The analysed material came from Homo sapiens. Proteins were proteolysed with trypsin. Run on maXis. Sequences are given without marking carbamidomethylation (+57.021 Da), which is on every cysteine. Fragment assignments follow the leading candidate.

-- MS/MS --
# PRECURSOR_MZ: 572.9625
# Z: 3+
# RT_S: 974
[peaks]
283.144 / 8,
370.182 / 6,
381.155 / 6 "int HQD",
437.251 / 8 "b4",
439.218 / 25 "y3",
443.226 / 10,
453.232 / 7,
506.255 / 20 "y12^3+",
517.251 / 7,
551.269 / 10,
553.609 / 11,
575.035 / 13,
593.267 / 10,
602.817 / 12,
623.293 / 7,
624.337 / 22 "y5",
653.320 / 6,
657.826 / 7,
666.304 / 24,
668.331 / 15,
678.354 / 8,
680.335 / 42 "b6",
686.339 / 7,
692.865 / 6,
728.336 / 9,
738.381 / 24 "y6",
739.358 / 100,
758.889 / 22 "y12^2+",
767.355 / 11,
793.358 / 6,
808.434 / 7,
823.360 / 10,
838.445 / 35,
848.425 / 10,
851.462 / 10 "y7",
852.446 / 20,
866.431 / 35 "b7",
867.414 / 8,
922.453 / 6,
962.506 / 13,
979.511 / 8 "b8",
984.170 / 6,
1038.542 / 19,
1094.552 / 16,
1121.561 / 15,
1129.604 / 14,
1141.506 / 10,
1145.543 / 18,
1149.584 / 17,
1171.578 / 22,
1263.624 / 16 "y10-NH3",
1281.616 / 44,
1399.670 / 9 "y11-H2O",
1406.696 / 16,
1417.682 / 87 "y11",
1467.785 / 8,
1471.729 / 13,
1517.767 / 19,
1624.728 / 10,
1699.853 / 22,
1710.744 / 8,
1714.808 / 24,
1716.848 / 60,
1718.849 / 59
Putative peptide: TVVHQDWLNGKEYK
Estimated probability: 0.99
Modified residues: none | Precursor mass error: +1.5 ppm | Explained intensity: 29% | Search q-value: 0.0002 | Protein match: Immunoglobulin heavy constant gamma 2 (IGHG2, P01859) | Location: 186-199